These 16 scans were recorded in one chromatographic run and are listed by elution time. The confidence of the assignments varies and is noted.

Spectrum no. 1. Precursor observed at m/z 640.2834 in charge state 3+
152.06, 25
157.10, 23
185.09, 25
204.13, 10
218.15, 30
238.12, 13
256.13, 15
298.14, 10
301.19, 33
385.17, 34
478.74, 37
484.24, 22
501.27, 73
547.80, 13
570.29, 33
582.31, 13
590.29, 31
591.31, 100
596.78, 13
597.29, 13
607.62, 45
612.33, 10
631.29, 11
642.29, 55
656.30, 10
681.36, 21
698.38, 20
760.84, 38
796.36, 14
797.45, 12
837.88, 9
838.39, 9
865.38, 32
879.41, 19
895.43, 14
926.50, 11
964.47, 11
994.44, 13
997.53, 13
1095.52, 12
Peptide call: GSEPRDPGS(ph)PRGSEEPGK
Estimated confidence: 0.90
Other candidates: n/a
Mods: phosphorylation on S9 | Calculated monoisotopic mass: 1917.8218 Da
Peak assignments: 204.13 -> y(2) +GK | 301.19 -> y(3) +P | 478.74 -> y(9)++ | 642.29 -> b(6) | 796.36 -> b(8) +PG | 590.29 -> y(12)-H3PO4++ | 865.38 -> b(9)-H3PO4 | 760.84 -> b(15)-H3PO4++ | 837.88 -> b(17)-H3PO4++ | 607.62 -> prec-H3PO4+++ | 656.30 -> internal PRGSEE

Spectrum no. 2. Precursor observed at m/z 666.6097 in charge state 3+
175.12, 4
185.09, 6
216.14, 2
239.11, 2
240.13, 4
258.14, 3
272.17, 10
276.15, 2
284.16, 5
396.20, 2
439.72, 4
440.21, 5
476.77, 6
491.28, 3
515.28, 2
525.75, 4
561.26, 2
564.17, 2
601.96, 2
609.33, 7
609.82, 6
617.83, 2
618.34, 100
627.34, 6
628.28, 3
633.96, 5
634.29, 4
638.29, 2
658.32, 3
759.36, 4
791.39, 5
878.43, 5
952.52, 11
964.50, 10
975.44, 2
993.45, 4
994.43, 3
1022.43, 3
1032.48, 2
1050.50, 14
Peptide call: KSS(ph)PS(ph)TGSLDSGNESKEK
Estimated confidence: 0.35
Other candidates: KSS(ph)PSTGS(ph)LDSGNESKEK, 0.25; KSS(ph)PST(ph)GSLDSGNESKEK, 0.20
Positional isomers that this scan does not fully resolve.
Peak assignments for the first candidate: 276.15 -> y(2) +EK | 491.28 -> y(4) +SK | 791.39 -> y(7) +GNE | 396.20 -> y(7)++ | 878.43 -> y(8) +S | 439.72 -> y(8)++ | 993.45 -> y(9) +D | 216.14 -> b(2) +KS | 258.14 -> y(2)-H2O | 975.44 -> y(9)-H2O | 759.36 -> y(15)-H3PO4++ | 1022.43 -> b(10)-H3PO4

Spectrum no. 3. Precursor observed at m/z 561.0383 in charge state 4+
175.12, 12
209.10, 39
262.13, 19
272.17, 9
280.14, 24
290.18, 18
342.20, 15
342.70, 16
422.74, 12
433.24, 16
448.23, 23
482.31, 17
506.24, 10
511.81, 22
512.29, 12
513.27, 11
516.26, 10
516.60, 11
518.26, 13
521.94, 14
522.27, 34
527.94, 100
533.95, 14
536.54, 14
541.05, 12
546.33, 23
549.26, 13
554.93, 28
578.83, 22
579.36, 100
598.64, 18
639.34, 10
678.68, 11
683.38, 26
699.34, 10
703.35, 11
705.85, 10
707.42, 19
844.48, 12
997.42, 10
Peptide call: HAAPAPSAKSS(ph)PSKHQPPPIR
Estimated confidence: 0.75
Other candidates: HAAPAPSAKS(ph)SPSKHQPPPIR, 0.25
Positional isomers that this scan does not fully resolve.
Peak assignments for the first candidate: 175.12 -> y(1) +R | 482.31 -> y(4) +PPI | 579.36 -> y(5) +P | 290.18 -> y(5)++ | 707.42 -> y(6) +Q | 844.48 -> y(7) +H | 422.74 -> y(7)++ | 578.83 -> y(10)++ +PSK | 705.85 -> y(12)++ +SS(ph) | 598.64 -> y(16)+++ | 209.10 -> b(2) +HA | 280.14 -> b(3) +A | 448.23 -> b(5) +PA | 703.35 -> b(8) +PSA | 554.93 -> b(16)+++ | 262.13 -> b(3)-H2O | 536.54 -> prec-H3PO4++++

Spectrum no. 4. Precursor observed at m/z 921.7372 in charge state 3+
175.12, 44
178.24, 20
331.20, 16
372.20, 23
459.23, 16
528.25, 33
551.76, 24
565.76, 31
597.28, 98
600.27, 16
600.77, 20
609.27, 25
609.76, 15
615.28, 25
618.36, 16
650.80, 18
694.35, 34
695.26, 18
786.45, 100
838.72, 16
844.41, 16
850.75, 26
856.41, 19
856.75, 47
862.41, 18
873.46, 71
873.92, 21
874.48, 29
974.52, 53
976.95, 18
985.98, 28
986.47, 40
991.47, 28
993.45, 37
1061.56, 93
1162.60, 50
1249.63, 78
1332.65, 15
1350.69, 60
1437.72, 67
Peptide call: GASRSS(ph)S(ph)PGAGGGHSTSTSTSPATTLQR
Estimated confidence: 0.50
Other candidates: GASRS(ph)SS(ph)PGAGGGHSTSTSTSPATTLQR, 0.25; GAS(ph)RSSS(ph)PGAGGGHSTSTSTSPATTLQR, 0.10
Positional isomers that this scan does not fully resolve.
Peak assignments for the first candidate: 175.12 -> y(1) +R | 618.36 -> y(5) | 786.45 -> y(7) +PA | 873.46 -> y(8) +S | 974.52 -> y(9) +T | 1061.56 -> y(10) +S | 1162.60 -> y(11) +T | 1249.63 -> y(12) +S | 1350.69 -> y(13) +T | 1437.72 -> y(14) +S | 985.98 -> y(21)++ | 372.20 -> b(4) | 459.23 -> b(5) +S | 1332.65 -> y(13)-H2O | 528.25 -> b(6)-H3PO4 | 695.26 -> b(7)-H3PO4 | 986.47 -> y(21)++ 13C

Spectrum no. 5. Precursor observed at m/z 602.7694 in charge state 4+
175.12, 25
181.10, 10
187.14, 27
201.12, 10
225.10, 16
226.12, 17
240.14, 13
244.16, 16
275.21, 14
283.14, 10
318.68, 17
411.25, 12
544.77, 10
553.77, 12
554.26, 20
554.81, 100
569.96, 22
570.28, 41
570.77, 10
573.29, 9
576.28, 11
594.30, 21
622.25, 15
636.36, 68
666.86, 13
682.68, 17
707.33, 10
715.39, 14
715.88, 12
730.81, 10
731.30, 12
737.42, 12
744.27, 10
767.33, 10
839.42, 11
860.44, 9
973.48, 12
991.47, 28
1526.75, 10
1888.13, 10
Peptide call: SHSRQAS(ph)TDAGT(ph)AGALTPQHVR
Estimated confidence: 0.15
Other candidates: SHS(ph)RQASTDAGT(ph)AGALTPQHVR, 0.15; SHS(ph)RQAS(ph)TDAGTAGALTPQHVR, 0.15; SHSRQAST(ph)DAGT(ph)AGALTPQHVR, 0.10
Positional isomers that this scan does not fully resolve.
Peak assignments for the first candidate: 175.12 -> y(1) +R | 411.25 -> y(3) +HV | 636.36 -> y(5) +PQ | 318.68 -> y(5)++ | 737.42 -> y(6) +T | 225.10 -> b(2) +SH | 744.27 -> b(14)++ | 730.81 -> b(15)-H3PO4++ | 731.30 -> b(15)-H3PO4++ 13C

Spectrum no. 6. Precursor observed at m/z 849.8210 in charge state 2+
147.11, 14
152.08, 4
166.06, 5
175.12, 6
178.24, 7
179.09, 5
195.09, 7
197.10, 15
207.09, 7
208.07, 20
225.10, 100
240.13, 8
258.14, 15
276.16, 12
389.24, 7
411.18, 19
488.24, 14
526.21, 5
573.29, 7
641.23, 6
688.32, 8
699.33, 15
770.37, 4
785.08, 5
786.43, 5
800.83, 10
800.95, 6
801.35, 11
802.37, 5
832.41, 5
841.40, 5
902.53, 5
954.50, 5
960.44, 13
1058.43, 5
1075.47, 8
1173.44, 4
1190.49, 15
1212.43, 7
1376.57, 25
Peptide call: SHWDDGTNDS(ph)DLEK
Estimated confidence: 0.98
Other candidates: n/a
Mods: phosphorylation on S10 | Calculated monoisotopic mass: 1697.6206 Da
Peak assignments: 147.11 -> y(1) +K | 276.16 -> y(2) +E | 389.24 -> y(3) +L | 1173.44 -> y(10) | 225.10 -> b(2) +SH | 411.18 -> b(3) +W | 526.21 -> b(4) +D | 641.23 -> b(5) +D | 258.14 -> y(2)-H2O | 573.29 -> y(5)-H3PO4 | 802.37 -> y(7)-H3PO4 | 960.44 -> y(9)-H3PO4 | 1075.47 -> y(10)-H3PO4 | 1190.49 -> y(11)-H3PO4 | 1376.57 -> y(12)-H3PO4 | 207.09 -> b(2)-H2O | 1212.43 -> b(11)-H3PO4 | 197.10 -> a(2) | 800.83 -> prec-H3PO4++

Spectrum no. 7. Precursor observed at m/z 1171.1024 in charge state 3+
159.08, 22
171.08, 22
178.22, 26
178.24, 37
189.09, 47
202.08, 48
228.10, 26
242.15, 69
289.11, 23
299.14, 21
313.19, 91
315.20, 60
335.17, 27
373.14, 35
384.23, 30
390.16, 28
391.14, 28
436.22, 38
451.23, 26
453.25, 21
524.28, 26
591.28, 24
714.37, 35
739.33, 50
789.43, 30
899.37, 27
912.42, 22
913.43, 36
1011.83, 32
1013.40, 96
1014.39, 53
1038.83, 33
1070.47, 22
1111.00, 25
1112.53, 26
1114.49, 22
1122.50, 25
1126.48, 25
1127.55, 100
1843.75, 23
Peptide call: SESDY(ph)SDGDNDSINSTSNSNDTINC(cam)SSESSSR
Estimated confidence: 0.20
Other candidates: S(ph)ESDYSDGDNDSINSTSNSNDTINC(cam)SSESSSR, 0.15; SES(ph)DYSDGDNDSINSTSNSNDTINC(cam)SSESSSR, 0.05; SESDYS(ph)DGDNDSINSTSNSNDTINC(cam)SSESSSR, 0.05
Positional isomers that this scan does not fully resolve.
Peak assignments for the first candidate: 436.22 -> y(4) | 739.33 -> y(7) +SSE | 1013.40 -> y(9) +NC(cam) | 1126.48 -> y(10) +I | 189.09 -> a(2)

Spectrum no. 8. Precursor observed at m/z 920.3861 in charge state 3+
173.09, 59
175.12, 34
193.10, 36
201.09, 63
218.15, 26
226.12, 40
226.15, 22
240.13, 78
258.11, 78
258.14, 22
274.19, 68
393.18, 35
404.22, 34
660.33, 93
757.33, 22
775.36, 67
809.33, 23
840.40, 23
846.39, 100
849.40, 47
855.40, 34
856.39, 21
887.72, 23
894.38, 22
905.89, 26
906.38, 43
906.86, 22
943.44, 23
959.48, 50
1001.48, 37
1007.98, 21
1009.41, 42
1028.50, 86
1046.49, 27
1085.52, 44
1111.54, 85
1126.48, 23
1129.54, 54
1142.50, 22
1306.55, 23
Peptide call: AEGYEKTDDVS(ph)EKTS(ph)LADQEEVR
Estimated confidence: 0.95
Other candidates: n/a
Mods: phosphorylation on S11 and phosphorylation on S15 | Calculated monoisotopic mass: 2758.1260 Da
Peak assignments: 175.12 -> y(1) +R | 274.19 -> y(2) +V | 660.33 -> y(5) +QEE | 775.36 -> y(6) +D | 846.39 -> y(7) +A | 959.48 -> y(8) +L | 1126.48 -> y(9) +S(ph) | 201.09 -> b(2) +AE | 258.11 -> b(3) +G | 894.38 -> b(8) | 1009.41 -> b(9) +D | 1028.50 -> y(9)-H3PO4 | 1129.54 -> y(10)-H3PO4 | 1306.55 -> b(12)-H3PO4 | 173.09 -> a(2) | 887.72 -> prec-H3PO4+++

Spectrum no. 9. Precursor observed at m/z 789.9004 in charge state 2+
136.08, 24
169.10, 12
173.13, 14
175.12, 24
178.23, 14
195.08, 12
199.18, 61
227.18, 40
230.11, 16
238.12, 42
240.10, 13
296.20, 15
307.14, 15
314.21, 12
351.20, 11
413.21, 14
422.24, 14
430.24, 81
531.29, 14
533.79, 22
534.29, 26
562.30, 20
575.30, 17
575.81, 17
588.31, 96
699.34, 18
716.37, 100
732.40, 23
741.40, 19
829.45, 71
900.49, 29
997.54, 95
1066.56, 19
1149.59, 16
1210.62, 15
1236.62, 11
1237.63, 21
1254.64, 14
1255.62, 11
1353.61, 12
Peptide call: LLSTS(ph)PALQGTPASR
Estimated confidence: 0.99
Other candidates: n/a
Mods: phosphorylation on S5 | Calculated monoisotopic mass: 1577.7814 Da
Peak assignments: 175.12 -> y(1) +R | 430.24 -> y(4) +PAS | 531.29 -> y(5) +T | 588.31 -> y(6) +G | 716.37 -> y(7) +Q | 829.45 -> y(8) +L | 900.49 -> y(9) +A | 997.54 -> y(10) +P | 227.18 -> b(2) +LL | 314.21 -> b(3) +S | 413.21 -> y(4)-NH3 | 699.34 -> y(7)-NH3 | 1066.56 -> y(11)-H3PO4 | 533.79 -> y(11)-H3PO4++ | 1254.64 -> y(13)-H3PO4 | 296.20 -> b(3)-H2O | 199.18 -> a(2) | 169.10 -> internal PA | 534.29 -> y(11)-H3PO4++ 13C

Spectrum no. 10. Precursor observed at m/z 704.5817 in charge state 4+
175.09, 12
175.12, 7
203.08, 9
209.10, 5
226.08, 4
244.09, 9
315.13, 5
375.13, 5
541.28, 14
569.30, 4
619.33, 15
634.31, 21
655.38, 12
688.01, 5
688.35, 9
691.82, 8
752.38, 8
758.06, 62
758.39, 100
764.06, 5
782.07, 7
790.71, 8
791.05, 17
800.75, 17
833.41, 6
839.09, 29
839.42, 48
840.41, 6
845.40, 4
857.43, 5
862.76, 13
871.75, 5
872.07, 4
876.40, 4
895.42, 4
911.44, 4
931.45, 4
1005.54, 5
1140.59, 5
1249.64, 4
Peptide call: MADGAPLAGVRGGLS(ph)DGEGPPGGRGEAQR
Estimated confidence: 0.90
Other candidates: n/a
Mods: phosphorylation on S15 | Calculated monoisotopic mass: 2814.2869 Da | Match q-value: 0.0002
Peak assignments: 175.12 -> y(1) +R | 541.28 -> y(11)++ | 634.31 -> y(13)++ +GE | 691.82 -> y(14)++ +D | 790.71 -> y(24)+++ | 833.41 -> y(26)+++ +GA | 871.75 -> y(27)+++ +D | 895.42 -> y(28)+++ +A | 203.08 -> b(2) +MA | 375.13 -> b(4) +DG | 1249.64 -> b(14)-NH3 | 175.09 -> a(2) | 791.05 -> y(24)+++ 13C

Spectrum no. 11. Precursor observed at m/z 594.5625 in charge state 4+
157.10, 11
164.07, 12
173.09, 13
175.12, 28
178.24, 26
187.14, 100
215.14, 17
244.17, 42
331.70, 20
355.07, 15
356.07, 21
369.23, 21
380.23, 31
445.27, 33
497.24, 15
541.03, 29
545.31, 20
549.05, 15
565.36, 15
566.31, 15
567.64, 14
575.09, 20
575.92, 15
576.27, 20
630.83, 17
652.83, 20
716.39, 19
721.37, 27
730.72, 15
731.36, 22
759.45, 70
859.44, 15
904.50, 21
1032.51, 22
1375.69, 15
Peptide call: TLPSSSC(cam)LVAYKKT(ph)PPPVPPR
Estimated confidence: 0.20
Other candidates: TLPSSS(ph)C(cam)LVAYKKTPPPVPPR, 0.20; TLPS(ph)SSC(cam)LVAYKKTPPPVPPR, 0.15; TLPSS(ph)SC(cam)LVAYKKTPPPVPPR, 0.15
Positional isomers that this scan does not fully resolve.
Peak assignments for the first candidate: 175.12 -> y(1) +R | 369.23 -> y(3) +PP | 565.36 -> y(5) +PV | 331.70 -> y(6)++ +P | 759.45 -> y(7) +P | 380.23 -> y(7)++ | 1032.51 -> y(18)++ | 541.03 -> y(19)++++ +P | 215.14 -> b(2) +TL | 187.14 -> a(2)

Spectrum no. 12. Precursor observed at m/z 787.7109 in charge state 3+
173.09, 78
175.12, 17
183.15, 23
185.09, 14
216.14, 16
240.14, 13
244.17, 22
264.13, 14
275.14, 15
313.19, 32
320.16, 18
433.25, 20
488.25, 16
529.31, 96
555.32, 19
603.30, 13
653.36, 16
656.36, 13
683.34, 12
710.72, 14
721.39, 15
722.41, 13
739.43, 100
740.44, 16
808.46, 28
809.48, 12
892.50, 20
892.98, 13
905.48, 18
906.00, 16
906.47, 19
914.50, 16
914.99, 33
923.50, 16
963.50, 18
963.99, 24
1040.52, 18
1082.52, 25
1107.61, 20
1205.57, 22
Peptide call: TAFPSKLETT(ph)PTTS(ph)PLPERK
Estimated confidence: 0.40
Other candidates: TAFPS(ph)KLETTPTTS(ph)PLPERK, 0.35; TAFPSKLET(ph)TPTTS(ph)PLPERK, 0.05
Positional isomers that this scan does not fully resolve.
Peak assignments for the first candidate: 529.31 -> y(4) | 603.30 -> y(10)++ | 173.09 -> b(2) +TA | 320.16 -> b(3) +F | 313.19 -> y(5)-NH3++ | 808.46 -> y(7)-H3PO4 | 1107.61 -> y(10)-H3PO4 | 555.32 -> internal PSKLE | 656.36 -> internal PSKLET

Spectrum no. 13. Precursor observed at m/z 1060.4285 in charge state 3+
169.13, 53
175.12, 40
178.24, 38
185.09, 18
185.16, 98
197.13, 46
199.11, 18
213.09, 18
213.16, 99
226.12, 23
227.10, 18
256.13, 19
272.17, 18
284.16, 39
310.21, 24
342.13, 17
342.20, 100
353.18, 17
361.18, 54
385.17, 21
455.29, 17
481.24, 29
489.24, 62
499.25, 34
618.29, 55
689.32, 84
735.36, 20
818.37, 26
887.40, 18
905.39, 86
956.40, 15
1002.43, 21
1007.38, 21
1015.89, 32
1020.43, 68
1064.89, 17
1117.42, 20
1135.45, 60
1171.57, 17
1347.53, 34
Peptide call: LVELPVSSQPSAEDS(ph)DT(ph)EDDSEAEQGER
Estimated confidence: 0.25
Other candidates: LVELPVSSQPS(ph)AEDSDT(ph)EDDSEAEQGER, 0.25; LVELPVSS(ph)QPSAEDSDT(ph)EDDSEAEQGER, 0.10; LVELPVS(ph)SQPSAEDSDT(ph)EDDSEAEQGER, 0.10
Positional isomers that this scan does not fully resolve.
Peak assignments for the first candidate: 175.12 -> y(1) +R | 361.18 -> y(3) +GE | 489.24 -> y(4) +Q | 618.29 -> y(5) +E | 689.32 -> y(6) +A | 818.37 -> y(7) +E | 905.39 -> y(8) +S | 1020.43 -> y(9) +D | 1135.45 -> y(10) +D | 213.16 -> b(2) +LV | 342.20 -> b(3) +E | 455.29 -> b(4) +L | 887.40 -> y(8)-H2O | 1117.42 -> y(10)-H2O | 1347.53 -> y(12)-H3PO4 | 1064.89 -> y(19)-H3PO4++ | 185.16 -> a(2) | 169.13 -> internal PV-CO | 185.09 -> internal PS | 197.13 -> internal PV | 226.12 -> internal QP | 256.13 -> internal PSA | 284.16 -> internal PVS | 310.21 -> internal LPV | 385.17 -> internal PSAE | 499.25 -> internal PVSSQ

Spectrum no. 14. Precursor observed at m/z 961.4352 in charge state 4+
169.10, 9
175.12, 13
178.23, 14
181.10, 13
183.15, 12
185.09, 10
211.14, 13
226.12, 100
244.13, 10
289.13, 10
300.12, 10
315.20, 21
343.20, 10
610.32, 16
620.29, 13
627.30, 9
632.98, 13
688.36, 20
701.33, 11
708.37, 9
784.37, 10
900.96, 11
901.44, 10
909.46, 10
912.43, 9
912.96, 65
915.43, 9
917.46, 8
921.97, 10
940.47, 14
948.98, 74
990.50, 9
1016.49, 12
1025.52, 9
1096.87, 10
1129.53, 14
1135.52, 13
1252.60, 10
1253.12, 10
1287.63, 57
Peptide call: ATAVPDSLC(cam)KT(ph)PEDIST(ph)PPEGTKPC(cam)LQTPVTSER
Estimated confidence: 0.55
Other candidates: ATAVPDS(ph)LC(cam)KTPEDIST(ph)PPEGTKPC(cam)LQTPVTSER, 0.15; ATAVPDSLC(cam)KTPEDIS(ph)T(ph)PPEGTKPC(cam)LQTPVTSER, 0.10; ATAVPDSLC(cam)KT(ph)PEDIS(ph)TPPEGTKPC(cam)LQTPVTSER, 0.05
Positional isomers that this scan does not fully resolve.
Peak assignments for the first candidate: 175.12 -> y(1) +R | 688.36 -> y(6) | 917.46 -> y(8) +QT | 1287.63 -> y(11) +PC(cam)L | 708.37 -> y(12)++ +K | 948.98 -> y(17)++ | 632.98 -> y(17)+++ | 244.13 -> b(3) +ATA | 343.20 -> b(4) +V | 915.43 -> b(9) | 940.47 -> y(17)-NH3++ | 990.50 -> y(18)-H3PO4++ | 226.12 -> b(3)-H2O | 1025.52 -> b(10)-H2O | 315.20 -> a(4) | 289.13 -> internal C(cam)K | 300.12 -> internal PDS | 610.32 -> internal PPEGTK | 701.33 -> internal PDSLC(cam)K

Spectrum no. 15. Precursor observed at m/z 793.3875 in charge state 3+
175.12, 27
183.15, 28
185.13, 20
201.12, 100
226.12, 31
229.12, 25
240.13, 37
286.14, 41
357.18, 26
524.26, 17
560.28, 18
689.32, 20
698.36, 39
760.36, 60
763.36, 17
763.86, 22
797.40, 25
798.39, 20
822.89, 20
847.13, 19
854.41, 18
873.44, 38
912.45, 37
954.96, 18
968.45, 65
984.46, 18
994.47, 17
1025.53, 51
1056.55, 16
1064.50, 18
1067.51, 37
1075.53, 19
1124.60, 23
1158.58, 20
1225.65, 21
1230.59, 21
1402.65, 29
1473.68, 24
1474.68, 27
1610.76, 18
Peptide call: SLGSLS(ph)QGSANATVLDVAQTGGHK
Estimated confidence: 0.35
Other candidates: SLGS(ph)LSQGSANATVLDVAQTGGHK, 0.30; S(ph)LGSLSQGSANATVLDVAQTGGHK, 0.20; SLGSLSQGS(ph)ANATVLDVAQTGGHK, 0.10
Positional isomers that this scan does not fully resolve.
Peak assignments for the first candidate: 698.36 -> y(7) | 912.45 -> y(9) +DV | 1025.53 -> y(10) +L | 1124.60 -> y(11) +V | 1225.65 -> y(12) +T | 201.12 -> b(2) +SL | 240.13 -> b(3)-H2O | 286.14 -> internal DVA

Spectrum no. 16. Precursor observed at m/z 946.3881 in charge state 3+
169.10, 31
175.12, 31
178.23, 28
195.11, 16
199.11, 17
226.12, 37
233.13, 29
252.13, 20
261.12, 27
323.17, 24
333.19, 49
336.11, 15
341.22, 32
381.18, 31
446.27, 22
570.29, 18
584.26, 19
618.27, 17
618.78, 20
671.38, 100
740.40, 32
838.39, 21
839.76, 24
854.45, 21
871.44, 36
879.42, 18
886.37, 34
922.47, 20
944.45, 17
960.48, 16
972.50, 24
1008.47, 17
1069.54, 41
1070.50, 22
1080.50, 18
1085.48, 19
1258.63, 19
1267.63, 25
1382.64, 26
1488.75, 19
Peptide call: GPPEGSETMPYIDES(ph)PTMS(ph)PQLSAR
Estimated confidence: 0.80
Other candidates: GPPEGSETMPY(ph)IDESPTMS(ph)PQLSAR, 0.05; GPPEGSET(ph)MPYIDESPTMS(ph)PQLSAR, 0.05
Positional isomers that this scan does not fully resolve.
Peak assignments for the first candidate: 175.12 -> y(1) +R | 333.19 -> y(3) +SA | 446.27 -> y(4) +L | 671.38 -> y(6) +PQ | 838.39 -> y(7) +S(ph) | 584.26 -> y(10)++ +PTM | 252.13 -> b(3) +GPP | 381.18 -> b(4) +E | 886.37 -> b(9) | 740.40 -> y(7)-H3PO4 | 871.44 -> y(8)-H3PO4 | 972.50 -> y(9)-H3PO4 | 1069.54 -> y(10)-H3PO4 | 618.78 -> y(11)-H3PO4++ | 195.11 -> internal PP | 199.11 -> internal PT | 226.12 -> internal PQ | 233.13 -> internal PY-CO | 261.12 -> internal PY

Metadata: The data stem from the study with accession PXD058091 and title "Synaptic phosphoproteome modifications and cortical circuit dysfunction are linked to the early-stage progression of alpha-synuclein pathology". Species of origin: Mus musculus. The sample: strain: C57; material: sensorimotor cortex homogenate; treatment: monomeric alpha-synuclein (control); time: 3 months post-injection; extract: phosphopeptide enrichment (PolyMAC). The peptides result from digestion with trypsin. Mass spectrometer Orbitrap Fusion Lumos, fragmentation HCD.